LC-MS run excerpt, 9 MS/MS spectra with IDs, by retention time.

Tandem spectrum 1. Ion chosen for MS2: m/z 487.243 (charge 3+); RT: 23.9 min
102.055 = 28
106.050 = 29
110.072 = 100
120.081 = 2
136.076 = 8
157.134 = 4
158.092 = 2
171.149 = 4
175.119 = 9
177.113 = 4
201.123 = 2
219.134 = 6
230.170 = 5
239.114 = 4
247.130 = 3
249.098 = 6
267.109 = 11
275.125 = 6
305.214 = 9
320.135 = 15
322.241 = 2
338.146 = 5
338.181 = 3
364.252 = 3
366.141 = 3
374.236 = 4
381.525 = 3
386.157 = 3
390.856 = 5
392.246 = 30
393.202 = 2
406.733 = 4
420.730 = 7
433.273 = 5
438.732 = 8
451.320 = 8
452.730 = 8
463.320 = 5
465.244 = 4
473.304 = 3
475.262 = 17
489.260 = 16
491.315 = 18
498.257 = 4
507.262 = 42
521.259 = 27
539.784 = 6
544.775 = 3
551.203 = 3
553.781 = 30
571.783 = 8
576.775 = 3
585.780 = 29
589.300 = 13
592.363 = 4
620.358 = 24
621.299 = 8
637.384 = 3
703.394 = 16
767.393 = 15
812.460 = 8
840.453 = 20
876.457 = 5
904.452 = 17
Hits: {"[TMTpro]-SVEM[Oxidation]HHEALS": 0.99}
Elemental formula: C55[13C]7H99N15[15N]2O21S
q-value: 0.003
Termini: one end was not made by the enzyme
Peaks accounted for: 102.055 immonium E; 106.050 y1; 110.072 immonium H; 201.123 y2-H2O; 219.134 y2; 239.114 internal HE-CO; 247.130 internal HH-CO; 249.098 internal HE-H2O; 267.109 internal HE; 275.125 internal HH; 305.214 tag ion; 320.135 internal HEA-H2O; 338.146 internal HEA; 364.252 a1; 392.246 b1; 452.730 b5 2+; 463.320 a2; 473.304 b2-H2O; 491.315 b2; 521.259 b6 2+; 551.203 internal EM[Oxidation]HH; 576.775 b7-H2O 2+; 585.780 b7 2+; 592.363 a3; 620.358 b3; 621.299 b8 2+; 703.394 b4-CH4SO; 767.393 b4; 840.453 b5-CH4SO; 876.457 a5; 904.452 b5

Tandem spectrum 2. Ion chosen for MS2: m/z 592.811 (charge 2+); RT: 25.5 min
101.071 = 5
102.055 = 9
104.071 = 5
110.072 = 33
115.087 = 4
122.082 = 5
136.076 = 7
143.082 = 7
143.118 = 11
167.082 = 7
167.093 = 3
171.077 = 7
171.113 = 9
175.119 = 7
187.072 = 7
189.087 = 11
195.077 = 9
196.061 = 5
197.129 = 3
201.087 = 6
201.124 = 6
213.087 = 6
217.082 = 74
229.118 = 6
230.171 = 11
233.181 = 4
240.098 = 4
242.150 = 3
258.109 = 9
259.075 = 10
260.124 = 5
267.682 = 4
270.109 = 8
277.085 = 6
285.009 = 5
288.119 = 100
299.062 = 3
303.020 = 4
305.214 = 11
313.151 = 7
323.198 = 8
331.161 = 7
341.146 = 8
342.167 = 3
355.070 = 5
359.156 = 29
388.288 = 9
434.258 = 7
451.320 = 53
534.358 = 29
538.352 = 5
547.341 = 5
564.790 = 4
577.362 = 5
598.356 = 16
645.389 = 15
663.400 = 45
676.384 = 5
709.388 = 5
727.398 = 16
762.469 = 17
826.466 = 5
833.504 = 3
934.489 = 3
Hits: {"TDAAVEM[Oxidation]K[TMTpro]": 0.99}
Elemental formula: C43[13C]7H86N10[15N]2O18S
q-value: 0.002
Peaks accounted for: 102.055 immonium E; 115.087 internal AA-CO; 143.082 internal AA; 143.118 internal AV-CO; 171.113 internal AV; 187.072 internal DA; 189.087 a2; 201.124 internal VE-CO; 217.082 b2; 229.118 internal VE; 242.150 internal AAV; 258.109 internal DAA; 259.075 internal EM[Oxidation]-H2O; 260.124 a3; 270.109 b3-H2O; 277.085 internal EM[Oxidation]; 288.119 b3; 305.214 tag ion; 331.161 a4; 341.146 b4-H2O; 359.156 b4; 451.320 y1; 534.358 y2-CH4SO; 598.356 y2; 663.400 y3-CH4SO; 709.388 y3-H2O; 727.398 y3; 762.469 y4-CH4SO; 826.466 y4; 833.504 y5-CH4SO

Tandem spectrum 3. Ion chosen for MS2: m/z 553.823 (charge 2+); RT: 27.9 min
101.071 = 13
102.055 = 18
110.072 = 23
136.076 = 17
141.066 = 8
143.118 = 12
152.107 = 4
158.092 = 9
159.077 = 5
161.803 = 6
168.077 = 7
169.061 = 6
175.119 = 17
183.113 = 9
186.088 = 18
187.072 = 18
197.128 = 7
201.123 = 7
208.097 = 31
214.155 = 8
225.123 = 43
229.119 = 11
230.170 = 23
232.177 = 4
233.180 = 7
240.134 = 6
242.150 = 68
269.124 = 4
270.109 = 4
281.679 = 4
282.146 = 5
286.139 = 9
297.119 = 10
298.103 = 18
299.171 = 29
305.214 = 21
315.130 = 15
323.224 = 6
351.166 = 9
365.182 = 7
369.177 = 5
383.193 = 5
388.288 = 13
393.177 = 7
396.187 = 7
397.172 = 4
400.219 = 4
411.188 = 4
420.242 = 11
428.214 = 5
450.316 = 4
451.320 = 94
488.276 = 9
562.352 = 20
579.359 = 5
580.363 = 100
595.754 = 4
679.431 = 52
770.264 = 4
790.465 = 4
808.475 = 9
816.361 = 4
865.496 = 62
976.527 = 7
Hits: {"LQGEVEK[TMTpro]": 0.98}
Elemental formula: C42[13C]7H84N10[15N]2O16
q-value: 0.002
Peaks accounted for: 101.071 immonium Q; 102.055 immonium E; 158.092 internal QG-CO; 159.077 internal GE-CO; 169.061 internal GE-H2O; 186.088 internal QG; 187.072 internal GE; 201.123 internal EV-CO; 214.155 a2; 225.123 b2-NH3; 229.119 internal EV; 242.150 b2; 282.146 b3-NH3; 286.139 internal GEV; 297.119 internal QGE-H2O; 299.171 b3; 305.214 tag ion; 315.130 internal QGE; 400.219 a4; 411.188 b4-NH3; 428.214 b4; 451.320 y1; 488.276 y6-H2O 2+; 562.352 y2-H2O; 580.363 y2; 679.431 y3; 790.465 y4-H2O; 808.475 y4; 865.496 y5; 976.527 y6-NH3

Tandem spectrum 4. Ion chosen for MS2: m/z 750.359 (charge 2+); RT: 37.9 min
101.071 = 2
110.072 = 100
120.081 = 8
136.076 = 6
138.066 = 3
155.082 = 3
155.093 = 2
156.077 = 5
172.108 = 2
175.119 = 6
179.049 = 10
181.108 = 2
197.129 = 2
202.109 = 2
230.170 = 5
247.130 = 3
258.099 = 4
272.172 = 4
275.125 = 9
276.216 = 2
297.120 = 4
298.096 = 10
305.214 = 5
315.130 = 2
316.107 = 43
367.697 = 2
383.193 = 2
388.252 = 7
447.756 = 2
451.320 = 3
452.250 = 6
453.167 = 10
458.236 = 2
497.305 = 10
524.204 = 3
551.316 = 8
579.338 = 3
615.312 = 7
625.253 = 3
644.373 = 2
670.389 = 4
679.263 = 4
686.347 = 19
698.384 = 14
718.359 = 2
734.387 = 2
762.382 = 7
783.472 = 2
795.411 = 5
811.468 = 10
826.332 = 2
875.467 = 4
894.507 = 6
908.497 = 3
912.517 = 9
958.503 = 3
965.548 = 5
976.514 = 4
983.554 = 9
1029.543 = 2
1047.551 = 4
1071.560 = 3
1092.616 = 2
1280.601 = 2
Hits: {"[TMTpro]-M[Oxidation]YFLTAHHC[Carbamidomethyl]": 0.99}
Elemental formula: C61[13C]7H99N15[15N]2O17S2
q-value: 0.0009
Termini: one end was not made by the enzyme
Peaks accounted for: 110.072 immonium H; 120.081 immonium F; 136.076 immonium Y; 179.049 y1; 247.130 internal HH-CO; 275.125 internal HH; 298.096 y2-H2O; 305.214 tag ion; 316.107 y2; 452.250 b1; 453.167 y3; 524.204 y4; 551.316 b2-CH4SO; 615.312 b2; 625.253 y5; 698.384 b3-CH4SO; 718.359 p-CH4SO 2+; 734.387 a3; 762.382 b3; 811.468 b4-CH4SO; 875.467 b4; 912.517 b5-CH4SO; 958.503 b5-H2O; 976.514 b5; 983.554 b6-CH4SO; 1029.543 b6-H2O; 1047.551 b6

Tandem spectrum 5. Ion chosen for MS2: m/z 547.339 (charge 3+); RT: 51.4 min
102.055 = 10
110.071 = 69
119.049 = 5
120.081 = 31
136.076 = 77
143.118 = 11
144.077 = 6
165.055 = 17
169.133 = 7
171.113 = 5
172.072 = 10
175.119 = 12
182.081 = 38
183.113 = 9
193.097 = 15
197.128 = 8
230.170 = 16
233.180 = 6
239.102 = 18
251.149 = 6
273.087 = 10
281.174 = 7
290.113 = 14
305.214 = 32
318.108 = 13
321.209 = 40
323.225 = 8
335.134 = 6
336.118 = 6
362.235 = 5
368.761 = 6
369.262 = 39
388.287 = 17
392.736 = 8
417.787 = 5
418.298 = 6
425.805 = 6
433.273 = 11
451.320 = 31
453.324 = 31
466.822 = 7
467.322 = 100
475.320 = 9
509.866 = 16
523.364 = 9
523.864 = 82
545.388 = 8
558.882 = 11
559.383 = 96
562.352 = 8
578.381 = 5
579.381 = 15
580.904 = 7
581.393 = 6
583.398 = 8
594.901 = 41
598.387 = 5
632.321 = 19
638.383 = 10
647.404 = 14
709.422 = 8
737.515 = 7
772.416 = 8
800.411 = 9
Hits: {"[TMTpro]-K[TMTpro]PVIAAVNGY": 0.99}
Elemental formula: C64[13C]14H128N14[15N]4O19
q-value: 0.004
Termini: one end was not made by the enzyme
Peaks accounted for: 136.076 immonium Y; 143.118 internal AV-CO; 144.077 internal NG-CO; 169.133 internal PV-CO; 171.113 internal AV; 172.072 internal NG; 182.081 y1; 197.128 internal PV; 239.102 y2; 305.214 tag ion; 335.134 y3-H2O; 336.118 y3-NH3; 369.262 b1 2+; 417.787 b2 2+; 467.322 b3 2+; 523.864 b4 2+; 559.383 b5 2+; 594.901 b6 2+; 737.515 b1

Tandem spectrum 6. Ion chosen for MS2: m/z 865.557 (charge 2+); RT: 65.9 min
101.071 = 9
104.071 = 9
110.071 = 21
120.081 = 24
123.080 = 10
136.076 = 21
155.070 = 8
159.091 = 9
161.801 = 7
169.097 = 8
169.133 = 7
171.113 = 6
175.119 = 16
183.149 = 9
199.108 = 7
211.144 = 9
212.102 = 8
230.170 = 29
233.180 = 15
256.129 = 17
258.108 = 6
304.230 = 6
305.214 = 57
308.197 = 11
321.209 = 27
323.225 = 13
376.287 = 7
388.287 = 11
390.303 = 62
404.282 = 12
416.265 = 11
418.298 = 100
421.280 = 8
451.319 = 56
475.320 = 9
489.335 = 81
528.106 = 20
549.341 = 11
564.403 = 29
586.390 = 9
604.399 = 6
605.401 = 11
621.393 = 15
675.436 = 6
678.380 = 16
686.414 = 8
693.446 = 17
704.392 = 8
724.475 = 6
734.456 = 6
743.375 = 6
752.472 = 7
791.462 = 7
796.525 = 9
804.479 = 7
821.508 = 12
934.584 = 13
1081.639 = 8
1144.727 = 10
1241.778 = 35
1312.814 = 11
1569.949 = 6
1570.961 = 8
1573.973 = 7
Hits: {"[TMTpro]-IAPPLLQELK[TMTpro]": 0.99}
Elemental formula: C69[13C]14H142N14[15N]4O20
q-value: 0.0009
Termini: one end was not made by the enzyme
Peaks accounted for: 101.071 immonium Q; 169.097 internal AP; 183.149 internal PL-CO; 211.144 internal PL; 258.108 internal QE; 305.214 tag ion; 308.197 internal PPL; 390.303 a1; 418.298 b1; 421.280 internal PPLL; 451.319 y1; 489.335 b2; 549.341 internal PPLLQ; 564.403 y2; 586.390 b3; 621.393 y8 2+; 675.436 y3-H2O; 678.380 internal PPLLQE; 693.446 y3; 796.525 b5; 804.479 y4-NH3; 821.508 y4; 934.584 y5; 1144.727 y7; 1241.778 y8; 1312.814 y9

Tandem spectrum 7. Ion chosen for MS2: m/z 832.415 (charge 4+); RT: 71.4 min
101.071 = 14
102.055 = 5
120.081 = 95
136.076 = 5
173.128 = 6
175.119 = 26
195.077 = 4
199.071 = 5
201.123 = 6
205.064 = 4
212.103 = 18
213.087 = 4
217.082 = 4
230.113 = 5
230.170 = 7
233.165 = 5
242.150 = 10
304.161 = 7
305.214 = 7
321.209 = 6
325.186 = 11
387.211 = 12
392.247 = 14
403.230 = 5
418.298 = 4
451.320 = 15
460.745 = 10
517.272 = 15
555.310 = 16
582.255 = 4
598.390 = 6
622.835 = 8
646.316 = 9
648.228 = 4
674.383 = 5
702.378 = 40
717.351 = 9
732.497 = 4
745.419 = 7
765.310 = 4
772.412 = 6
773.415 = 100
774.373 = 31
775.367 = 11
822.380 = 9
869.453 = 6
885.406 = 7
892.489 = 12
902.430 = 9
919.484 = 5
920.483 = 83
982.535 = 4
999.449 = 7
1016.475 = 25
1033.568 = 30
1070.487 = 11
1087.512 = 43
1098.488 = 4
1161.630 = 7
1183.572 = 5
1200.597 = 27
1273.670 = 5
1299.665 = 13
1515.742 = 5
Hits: {"[TMTpro]-SYFAFLQTVTGSGM[Oxidation]SEVIANQGAENVER as its M+1 isotope": 0.99}
Elemental formula: C138[13C]7H226N36[15N]2O49S
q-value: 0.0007
Peaks accounted for: 101.071 immonium Q; 102.055 immonium E; 120.081 immonium F; 136.076 immonium Y; 173.128 internal TV-CO; 175.119 y1; 199.071 internal SE-H2O; 201.123 internal TV; 205.064 internal GM[Oxidation]; 212.103 internal QT-H2O; 217.082 internal SE; 230.113 internal QT; 242.150 internal LQ; 304.161 y2; 305.214 tag ion; 392.247 b1; 403.230 y3; 517.272 y4; 555.310 b2; 646.316 y5; 674.383 a3; 702.378 b3; 717.351 y6; 745.419 a4; 773.415 b4; 774.373 y7; 885.406 y8-NH3; 892.489 a5; 902.430 y8; 920.483 b5; 999.449 y9-NH3; 1016.475 y9; 1033.568 b6; 1070.487 y10-NH3; 1087.512 y10; 1161.630 b7; 1183.572 y11-NH3; 1200.597 y11; 1299.665 y12; 1515.742 y14

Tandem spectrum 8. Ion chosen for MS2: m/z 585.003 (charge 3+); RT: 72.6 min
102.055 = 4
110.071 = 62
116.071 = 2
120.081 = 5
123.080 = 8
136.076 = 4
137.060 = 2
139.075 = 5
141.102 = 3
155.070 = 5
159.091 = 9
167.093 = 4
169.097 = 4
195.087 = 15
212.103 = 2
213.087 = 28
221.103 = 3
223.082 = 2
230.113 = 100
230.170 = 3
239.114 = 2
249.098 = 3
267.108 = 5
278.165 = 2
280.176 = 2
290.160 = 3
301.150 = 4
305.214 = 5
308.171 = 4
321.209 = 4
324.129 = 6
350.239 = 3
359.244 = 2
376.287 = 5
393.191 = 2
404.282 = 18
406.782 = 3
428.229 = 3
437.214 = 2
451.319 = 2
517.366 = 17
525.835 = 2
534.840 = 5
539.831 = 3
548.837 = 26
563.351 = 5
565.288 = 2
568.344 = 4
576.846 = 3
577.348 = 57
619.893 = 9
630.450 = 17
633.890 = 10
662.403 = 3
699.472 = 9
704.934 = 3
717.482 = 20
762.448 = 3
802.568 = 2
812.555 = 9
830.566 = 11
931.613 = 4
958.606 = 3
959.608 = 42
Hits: {"[TMTpro]-VLLSLEHGLWAPN": 0.99}
Elemental formula: C76[13C]7H130N18[15N]2O21
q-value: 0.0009
Termini: one end was not made by the enzyme
Peaks accounted for: 102.055 immonium E; 110.071 immonium H; 141.102 internal AP-CO; 159.091 immonium W; 167.093 internal HG-CO; 169.097 internal AP; 195.087 internal HG; 212.103 y2-H2O; 213.087 y2-NH3; 230.113 y2; 239.114 internal EH-CO; 249.098 internal EH-H2O; 267.108 internal EH; 301.150 y3; 305.214 tag ion; 308.171 internal HGL; 324.129 internal EHG; 376.287 a1; 404.282 b1; 428.229 internal GLWA; 437.214 internal LEHG; 517.366 b2; 539.831 b7-H2O 2+; 548.837 b7 2+; 568.344 b8-H2O 2+; 577.348 b8 2+; 630.450 b3; 633.890 b9 2+; 699.472 b4-H2O; 717.482 b4; 762.448 b11 2+; 802.568 a5; 812.555 b5-H2O; 830.566 b5; 931.613 a6; 959.608 b6

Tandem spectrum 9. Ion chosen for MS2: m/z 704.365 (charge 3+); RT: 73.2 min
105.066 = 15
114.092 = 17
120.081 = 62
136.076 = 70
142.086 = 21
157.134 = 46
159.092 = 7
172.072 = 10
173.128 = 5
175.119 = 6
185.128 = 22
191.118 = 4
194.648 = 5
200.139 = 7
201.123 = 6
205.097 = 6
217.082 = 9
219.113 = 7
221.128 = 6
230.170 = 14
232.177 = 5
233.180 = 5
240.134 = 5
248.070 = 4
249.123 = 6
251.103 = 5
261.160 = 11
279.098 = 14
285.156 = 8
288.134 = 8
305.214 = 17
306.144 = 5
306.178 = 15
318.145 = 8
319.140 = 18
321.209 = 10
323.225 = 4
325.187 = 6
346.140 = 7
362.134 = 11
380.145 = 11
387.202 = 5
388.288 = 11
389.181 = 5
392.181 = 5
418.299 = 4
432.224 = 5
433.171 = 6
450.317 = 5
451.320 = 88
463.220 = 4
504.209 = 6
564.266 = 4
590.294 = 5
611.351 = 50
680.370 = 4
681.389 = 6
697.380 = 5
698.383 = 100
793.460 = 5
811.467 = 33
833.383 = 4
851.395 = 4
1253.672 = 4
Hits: {"ALYDTFSAFGNILSC[Carbamidomethyl]K[TMTpro]": 0.90}
Elemental formula: C90[13C]7H148N20[15N]2O28S
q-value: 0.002
Peaks accounted for: 120.081 immonium F; 136.076 immonium Y; 157.134 a2; 172.072 internal GN; 173.128 internal LS-CO; 185.128 b2; 191.118 internal AF-CO; 201.123 internal LS; 205.097 internal FG; 217.082 internal DT; 219.113 internal AF; 221.128 internal TF-CO; 248.070 internal SC[Carbamidomethyl]; 249.123 internal TF; 251.103 internal YD-CO; 279.098 internal YD; 285.156 internal GNI; 288.134 internal FSA-H2O; 305.214 tag ion; 306.144 internal FSA; 306.178 y2 2+; 319.140 internal FGN; 362.134 internal YDT-H2O; 380.145 internal YDT; 392.181 internal LYD; 432.224 internal FGNI; 451.320 y1; 463.220 b4; 564.266 b5; 611.351 y2; 680.370 y3-H2O; 698.383 y3; 793.460 y4-H2O; 811.467 y4; 851.395 b8-H2O

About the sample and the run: Taxonomy: Homo sapiens. PC3 cells treated with gemfibrozil or DMSO, heat-challenged at several temperatures, soluble proteins digested, TMT16 labelled and pooled per temperature, fractionated offline, analysed on a Q Exactive. Experimental condition: strain: PC3; fraction: 18. Proteolytic enzyme: trypsin. Fragmentation by HCD; spectra measured on Q Exactive.